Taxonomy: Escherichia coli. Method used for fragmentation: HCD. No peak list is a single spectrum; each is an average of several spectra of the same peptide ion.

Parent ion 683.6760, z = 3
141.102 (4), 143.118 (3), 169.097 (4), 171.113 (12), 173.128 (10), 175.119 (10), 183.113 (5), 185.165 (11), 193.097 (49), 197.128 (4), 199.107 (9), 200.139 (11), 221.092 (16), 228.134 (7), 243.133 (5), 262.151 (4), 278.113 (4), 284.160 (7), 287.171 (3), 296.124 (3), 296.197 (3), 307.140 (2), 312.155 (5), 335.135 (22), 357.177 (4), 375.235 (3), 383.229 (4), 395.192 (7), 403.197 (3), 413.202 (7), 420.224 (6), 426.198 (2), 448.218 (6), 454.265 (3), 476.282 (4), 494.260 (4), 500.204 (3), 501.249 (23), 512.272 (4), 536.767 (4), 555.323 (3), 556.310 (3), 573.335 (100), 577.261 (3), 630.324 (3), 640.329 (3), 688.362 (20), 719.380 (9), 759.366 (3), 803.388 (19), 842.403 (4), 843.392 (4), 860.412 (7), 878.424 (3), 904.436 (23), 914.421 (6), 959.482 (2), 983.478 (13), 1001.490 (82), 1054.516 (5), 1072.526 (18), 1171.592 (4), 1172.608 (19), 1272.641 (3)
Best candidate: GYNIESLTVAPTDDPTLSR
Estimated confidence: confident
Elemental formula: C88H141N23O33; Monoisotopic mass: 2048.0062 Da; Explained intensity: 80%; Backbone bonds with an ion: 16 of 18; Residues the ladder does not order: G1-Y2, S6-L7
Peaks accounted for:
- 141.102: int(AP-CO)
- 143.118: int(VA-CO)
- 169.097: int(AP)
- 171.113: int(VA)
- 175.119: y1
- 193.097: a2
- 199.107: int(PT)
- 200.139: int(NI-CO)
- 221.092: b2
- 228.134: int(NI)
- 243.133: int(IE)
- 262.151: y2
- 278.113: int(YN)
- 287.171: y5++
- 307.140: a3
- 335.135: b3
- 357.177: int(NIE)
- 375.235: y3
- 420.224: a4
- 448.218: b4
- 476.282: y4
- 501.249: y9++
- 536.767: y10++
- 555.323: y5-H2O
- 556.310: y5-NH3
- 573.335: y5
- 577.261: b5
- 688.362: y6
- 759.366: b7-H2O
- 803.388: y7
- 860.412: b8-H2O
- 878.424: b8
- 904.436: y8
- 959.482: b9-H2O
- 983.478: y9-H2O
- 1001.490: y9
- 1054.516: y10-H2O
- 1072.526: y10
- 1171.592: y11
- 1272.641: y12